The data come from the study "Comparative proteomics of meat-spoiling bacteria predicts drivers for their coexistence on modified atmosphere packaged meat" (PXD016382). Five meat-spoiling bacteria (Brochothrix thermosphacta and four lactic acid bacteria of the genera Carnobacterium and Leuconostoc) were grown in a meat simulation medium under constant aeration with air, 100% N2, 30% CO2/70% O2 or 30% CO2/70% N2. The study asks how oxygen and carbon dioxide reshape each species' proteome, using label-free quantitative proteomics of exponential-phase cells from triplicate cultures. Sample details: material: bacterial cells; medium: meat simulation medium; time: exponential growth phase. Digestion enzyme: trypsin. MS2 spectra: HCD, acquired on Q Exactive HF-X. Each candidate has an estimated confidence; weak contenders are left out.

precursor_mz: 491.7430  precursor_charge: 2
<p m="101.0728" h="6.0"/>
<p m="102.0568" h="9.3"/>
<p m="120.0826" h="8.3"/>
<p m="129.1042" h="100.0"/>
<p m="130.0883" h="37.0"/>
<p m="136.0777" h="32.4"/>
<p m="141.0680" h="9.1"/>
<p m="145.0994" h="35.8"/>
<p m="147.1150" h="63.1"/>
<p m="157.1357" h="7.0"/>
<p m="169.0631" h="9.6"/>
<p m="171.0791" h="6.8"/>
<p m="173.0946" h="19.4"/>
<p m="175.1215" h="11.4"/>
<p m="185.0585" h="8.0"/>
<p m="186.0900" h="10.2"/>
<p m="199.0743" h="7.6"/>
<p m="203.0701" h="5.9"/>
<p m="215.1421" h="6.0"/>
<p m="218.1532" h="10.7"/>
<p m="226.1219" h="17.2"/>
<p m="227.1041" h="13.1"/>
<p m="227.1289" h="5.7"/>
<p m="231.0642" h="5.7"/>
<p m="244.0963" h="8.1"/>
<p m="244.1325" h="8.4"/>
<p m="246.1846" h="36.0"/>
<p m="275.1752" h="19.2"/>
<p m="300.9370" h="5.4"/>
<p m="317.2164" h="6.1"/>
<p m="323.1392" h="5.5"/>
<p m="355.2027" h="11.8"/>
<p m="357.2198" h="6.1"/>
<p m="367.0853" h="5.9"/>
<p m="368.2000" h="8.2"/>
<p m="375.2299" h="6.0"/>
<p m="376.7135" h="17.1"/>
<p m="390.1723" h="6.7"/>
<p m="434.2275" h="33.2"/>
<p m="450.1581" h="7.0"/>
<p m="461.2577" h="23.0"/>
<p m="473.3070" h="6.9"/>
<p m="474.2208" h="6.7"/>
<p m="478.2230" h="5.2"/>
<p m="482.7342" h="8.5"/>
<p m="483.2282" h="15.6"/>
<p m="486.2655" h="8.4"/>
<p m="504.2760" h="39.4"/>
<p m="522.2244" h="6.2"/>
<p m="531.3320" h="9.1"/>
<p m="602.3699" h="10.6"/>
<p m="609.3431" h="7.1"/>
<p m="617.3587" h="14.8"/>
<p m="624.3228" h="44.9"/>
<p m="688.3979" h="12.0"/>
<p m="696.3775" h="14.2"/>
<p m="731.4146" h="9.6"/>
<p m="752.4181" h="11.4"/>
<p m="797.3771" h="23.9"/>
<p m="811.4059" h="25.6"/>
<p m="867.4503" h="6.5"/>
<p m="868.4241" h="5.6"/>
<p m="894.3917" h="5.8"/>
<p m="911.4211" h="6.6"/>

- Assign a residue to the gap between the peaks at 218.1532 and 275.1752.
  The gap amounts to 57.0220; the matching residue is glycine (G) at residue mass 57.0215.

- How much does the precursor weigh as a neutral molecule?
  A neutral mass of 981.471 Da follows from (m/z − 1.00728) × 2.

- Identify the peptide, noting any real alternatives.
  1) N(deam)DKYWGAK: 99%

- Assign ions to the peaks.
  129.10 [y1-H2O] | 130.09 [y1-NH3] | 136.08 [imm. Y] | 147.12 [y1] | 203.07 [a2] | 218.15 [y2] | 231.06 [b2] | 275.18 [y3] | 368.20 [y6-NH3²⁺] | 376.71 [y6²⁺] | 434.23 [y7²⁺] | 461.26 [y4] | 482.73 [prec-H2O²⁺] | 483.23 [prec-NH3²⁺] | 522.22 [b4] | 624.32 [y5] | 752.42 [y6] | 867.45 [y7]

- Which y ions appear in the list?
  y1, y2, y3, y4, y5, y6 and y7.

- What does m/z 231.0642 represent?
  m/z 231.0642 corresponds to b2, i.e. the first 2 residues (ND), charge 1+.

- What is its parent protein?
  Peptide ABC transporter substrate-binding protein (CNY62_04075, A0A1D2L0Z2, Brochothrix thermosphacta), residues 239 to 246; number of other genes with the same peptide: 1.